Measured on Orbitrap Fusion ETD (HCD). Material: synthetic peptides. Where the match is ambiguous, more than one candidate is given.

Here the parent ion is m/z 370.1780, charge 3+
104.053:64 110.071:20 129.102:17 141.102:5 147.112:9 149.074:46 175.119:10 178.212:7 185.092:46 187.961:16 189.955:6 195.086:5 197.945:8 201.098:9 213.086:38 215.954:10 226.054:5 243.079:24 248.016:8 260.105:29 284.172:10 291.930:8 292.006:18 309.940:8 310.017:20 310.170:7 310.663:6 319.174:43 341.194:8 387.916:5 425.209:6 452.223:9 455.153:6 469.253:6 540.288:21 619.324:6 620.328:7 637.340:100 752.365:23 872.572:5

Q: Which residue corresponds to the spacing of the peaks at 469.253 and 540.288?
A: The match is alanine (A): gap 71.035, residue mass 71.037.

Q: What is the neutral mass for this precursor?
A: Computed: 1107.512 Da. Method: (m/z − 1.00728) × 3.

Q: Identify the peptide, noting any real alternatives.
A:
1. MQPDPAQGHK (99%)

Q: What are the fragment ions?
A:
  637.340 y_6+
  104.053 imm(M)
  185.092 PD-CO internal
  319.174 y_6++
  213.086 PD internal
  260.105 b_2+
  243.079 b_2-NH3+
  752.365 y_7+
  540.288 y_5+
  110.071 imm(H)
  129.102 y_1-H2O+
  284.172 y_2+
  147.112 y_1+
  452.223 y_4-NH3+
  341.194 y_3+
  310.663 y_6-NH3++
  455.153 b_4-NH3+
  425.209 y_8++
  469.253 y_4+
  195.086 GH internal

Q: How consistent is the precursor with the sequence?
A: The error is -0.9 ppm, given a calculated m/z of 370.1783.

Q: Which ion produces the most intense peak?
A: Peak m/z 637.340 -> y_6+: the last 6 residues (PAQGHK), charge 1+.